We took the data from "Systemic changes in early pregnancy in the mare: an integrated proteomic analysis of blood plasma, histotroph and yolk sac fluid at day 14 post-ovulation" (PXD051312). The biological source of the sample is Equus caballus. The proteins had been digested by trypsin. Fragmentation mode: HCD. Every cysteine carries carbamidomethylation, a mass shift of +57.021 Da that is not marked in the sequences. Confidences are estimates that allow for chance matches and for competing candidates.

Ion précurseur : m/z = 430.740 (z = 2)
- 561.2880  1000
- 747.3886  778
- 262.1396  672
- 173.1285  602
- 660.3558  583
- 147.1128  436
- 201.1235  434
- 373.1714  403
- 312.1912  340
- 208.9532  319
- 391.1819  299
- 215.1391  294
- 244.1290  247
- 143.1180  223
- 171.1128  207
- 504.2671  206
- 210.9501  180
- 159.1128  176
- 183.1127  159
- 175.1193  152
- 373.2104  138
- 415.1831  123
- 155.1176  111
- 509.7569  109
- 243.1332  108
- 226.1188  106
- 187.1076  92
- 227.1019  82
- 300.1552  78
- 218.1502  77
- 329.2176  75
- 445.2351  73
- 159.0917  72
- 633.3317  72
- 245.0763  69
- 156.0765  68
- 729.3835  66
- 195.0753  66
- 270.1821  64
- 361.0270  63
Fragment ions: 561.2880 = y5; 747.3886 = y7; 262.1396 = y2; 173.1285 = a2; 660.3558 = y6; 147.1128 = y1; 201.1235 = b2; 373.1714 = y3-H2O; 391.1819 = y3; 215.1391 = internal LE-CO; 244.1290 = y2-H2O; 143.1180 = internal GL-CO; 171.1128 = internal GL; 504.2671 = y4; 159.1128 = internal SV-CO; 183.1127 = b2-H2O; 415.1831 = internal GLED; 243.1332 = internal LE; 187.1076 = internal SV; 300.1552 = internal GLE; 245.0763 = internal ED; 729.3835 = y7-H2O; 270.1821 = internal VGL
Likeliest peptide: LSVGLEDK [high]
Modifications: none; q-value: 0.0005